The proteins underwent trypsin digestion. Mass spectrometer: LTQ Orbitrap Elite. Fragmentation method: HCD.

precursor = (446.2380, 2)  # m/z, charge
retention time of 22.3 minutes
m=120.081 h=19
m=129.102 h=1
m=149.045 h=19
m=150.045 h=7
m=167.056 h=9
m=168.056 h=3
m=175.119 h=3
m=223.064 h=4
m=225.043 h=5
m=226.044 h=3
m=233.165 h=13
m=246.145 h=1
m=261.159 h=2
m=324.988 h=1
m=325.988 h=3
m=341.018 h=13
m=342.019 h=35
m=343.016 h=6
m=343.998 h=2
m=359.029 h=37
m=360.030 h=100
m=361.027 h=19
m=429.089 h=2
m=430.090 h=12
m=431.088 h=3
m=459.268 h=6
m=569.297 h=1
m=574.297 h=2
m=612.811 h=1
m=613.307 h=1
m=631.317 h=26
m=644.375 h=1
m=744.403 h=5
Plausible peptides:
1) FLGDAVNR: 0.99
PTMs: none
Molecular formula: C39H62N12O12
Calculated monoisotopic mass: 890.4610 Da
Precursor error: +0.5 ppm
Explained intensity: 21%
Cleavages seen: 5 of 7
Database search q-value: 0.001
Measured neutral mass: 890.461 Da
Residues whose order the peaks leave open: A5-N7
Fragment ions: 175.119 y1, 459.268 y4, 574.297 y5, 631.317 y6, 744.403 y7, 261.159 b2, 613.307 y6-H2O, 233.165 a2, 120.081 imm(F)